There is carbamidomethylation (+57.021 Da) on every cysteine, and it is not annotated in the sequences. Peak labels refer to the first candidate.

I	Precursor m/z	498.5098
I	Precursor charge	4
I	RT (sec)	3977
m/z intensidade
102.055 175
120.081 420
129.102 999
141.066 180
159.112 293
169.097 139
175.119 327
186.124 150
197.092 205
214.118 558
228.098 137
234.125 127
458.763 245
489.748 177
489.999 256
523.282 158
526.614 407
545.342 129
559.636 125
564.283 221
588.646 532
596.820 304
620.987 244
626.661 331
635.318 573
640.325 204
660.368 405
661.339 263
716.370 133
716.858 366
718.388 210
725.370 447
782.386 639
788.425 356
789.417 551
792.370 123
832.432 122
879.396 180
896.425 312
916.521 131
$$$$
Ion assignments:
mz,ion
175.119,y1
545.342,y4
660.368,y5
788.425,y6
916.521,y7
458.763,y7++
523.282,y8++
596.820,y9++
661.339,y10++
725.370,y11++
789.417,y12++
526.614,y12+++
559.636,y13+++
588.646,y14+++
626.661,y15+++
228.098,b2
716.370,y11-H2O++
716.858,y11-NH3++
102.055,imm. E
120.081,imm. F
Peptide: [+42.0106]-ANSVKQEFEKQDELKR
Reliability: 99%
Modifications: acetylation on the N-terminus | Elemental formula: C85H139N25O30 | Mass error: -0.9 ppm | Explained intensity: 50% | Cleavages seen: 13 of 15 | Protein match: Cullin-associated NEDD8-dissociated protein 1 (CAND1, Q86VP6) | Precursor neutral mass: 1990.010 Da | Order taken from the database: E13-K15

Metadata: The sample was sourced from Homo sapiens. The protein sample was treated with trypsin for digestion. The fragments were produced by HCD.